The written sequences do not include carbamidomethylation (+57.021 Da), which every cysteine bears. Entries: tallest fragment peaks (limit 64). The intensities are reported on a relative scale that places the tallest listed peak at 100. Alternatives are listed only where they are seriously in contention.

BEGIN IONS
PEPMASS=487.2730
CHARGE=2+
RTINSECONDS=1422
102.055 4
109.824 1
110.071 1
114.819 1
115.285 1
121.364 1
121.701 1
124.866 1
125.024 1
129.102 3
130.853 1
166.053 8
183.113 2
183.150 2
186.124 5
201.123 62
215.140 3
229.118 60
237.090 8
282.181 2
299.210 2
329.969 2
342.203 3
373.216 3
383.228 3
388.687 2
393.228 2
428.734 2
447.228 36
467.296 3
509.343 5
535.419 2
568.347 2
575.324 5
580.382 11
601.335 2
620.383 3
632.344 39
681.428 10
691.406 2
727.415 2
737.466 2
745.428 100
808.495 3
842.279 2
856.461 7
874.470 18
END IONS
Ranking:
* VELGKPIAM[Oxidation] - 99%
Modified residues: oxidation on M9
Chemical formula: C43H76N10O13S
Taxon: Ferrimicrobium acidiphilum
Termini: one end was not made by the enzyme
Labelled peaks: 166.053 y(1); 237.090 y(2); 447.228 y(4); 575.324 y(5); 632.344 y(6); 745.428 y(7); 373.216 y(7)²⁺; 874.470 y(8); 229.118 b(2); 342.203 b(3); 808.495 b(8); 383.228 y(4)-CH4SO; 568.347 y(6)-CH4SO; 681.428 y(7)-CH4SO; 856.461 y(8)-H2O; 428.734 y(8)-H2O²⁺; 201.123 a(2); 186.124 internal GK; 282.181 internal PIA; 299.210 internal LGK; 102.055 immonium E

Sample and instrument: Sample origin: Ferrimicrobium acidiphilum DSM 19497. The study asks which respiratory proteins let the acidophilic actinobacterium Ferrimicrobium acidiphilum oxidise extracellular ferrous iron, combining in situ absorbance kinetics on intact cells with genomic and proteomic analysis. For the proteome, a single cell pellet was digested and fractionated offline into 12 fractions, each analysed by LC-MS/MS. The sample: strain: DSM 19497; material: cells. Cleavage enzyme: trypsin. Fragmentation was carried out by HCD, with Orbitrap Fusion as the instrument.